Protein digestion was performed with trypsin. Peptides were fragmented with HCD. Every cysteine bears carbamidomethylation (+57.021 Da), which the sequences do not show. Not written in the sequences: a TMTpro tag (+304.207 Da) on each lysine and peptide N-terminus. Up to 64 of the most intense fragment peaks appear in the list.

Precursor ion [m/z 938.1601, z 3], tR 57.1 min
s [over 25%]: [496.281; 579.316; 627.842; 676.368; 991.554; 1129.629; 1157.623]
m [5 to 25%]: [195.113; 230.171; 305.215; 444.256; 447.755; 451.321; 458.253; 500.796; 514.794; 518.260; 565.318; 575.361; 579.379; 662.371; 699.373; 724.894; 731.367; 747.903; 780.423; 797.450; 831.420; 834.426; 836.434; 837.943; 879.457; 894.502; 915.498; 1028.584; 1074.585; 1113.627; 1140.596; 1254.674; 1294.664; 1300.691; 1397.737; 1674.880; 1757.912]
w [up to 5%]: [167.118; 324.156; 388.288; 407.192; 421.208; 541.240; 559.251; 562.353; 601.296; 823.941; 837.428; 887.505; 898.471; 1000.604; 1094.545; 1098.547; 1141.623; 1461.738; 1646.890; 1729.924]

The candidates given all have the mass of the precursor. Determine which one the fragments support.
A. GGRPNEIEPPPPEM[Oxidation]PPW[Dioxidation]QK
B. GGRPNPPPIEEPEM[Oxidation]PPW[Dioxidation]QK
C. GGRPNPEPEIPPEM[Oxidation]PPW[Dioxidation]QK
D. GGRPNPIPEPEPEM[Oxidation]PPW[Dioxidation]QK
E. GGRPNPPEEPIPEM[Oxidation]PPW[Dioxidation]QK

Option A. Ion types: b and y; matched: 22 for A, 11 for B, 14 for C, 11 for D and 11 for E.

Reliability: 90%
Interpreted peaks: 627.842 b(9)(2+), 991.554 y(5), 1157.623 b(8), 676.368 b(10)(2+), 579.316 b(8)(2+), 496.281 y(5)(2+), 1129.629 a(8), 894.502 y(4), 837.943 b(13)(2+), 451.321 y(1), 1674.880 b(13), 458.253 b(6)(2+), 724.894 b(11)(2+), 579.379 y(2), 447.755 y(4)(2+), 915.498 b(6), 1254.674 b(9), 1397.737 y(9)-CH4SO, 699.373 y(9)-CH4SO(2+), 780.423 y(3)-NH3, 1300.691 y(8)-CH4SO, 514.794 b(7)(2+), 797.450 y(3), 1028.584 b(7), 1140.596 b(8)-NH3, 1074.585 y(6)-CH4SO, 731.367 y(9)(2+), 305.215 intact tag, 575.361 b(3), 1757.912 b(14)-CH4SO, 195.113 internal-PP, 518.260 internal-PPPPE, 167.118 internal-PP-CO, 898.471 b(6)-NH3, 1461.738 y(9), 421.208 internal-EPPP, 324.156 internal-EPP, 1646.890 a(13), 562.353 y(2)-NH3, 887.505 a(6), 541.240 internal-PPW[Dioxidation]Q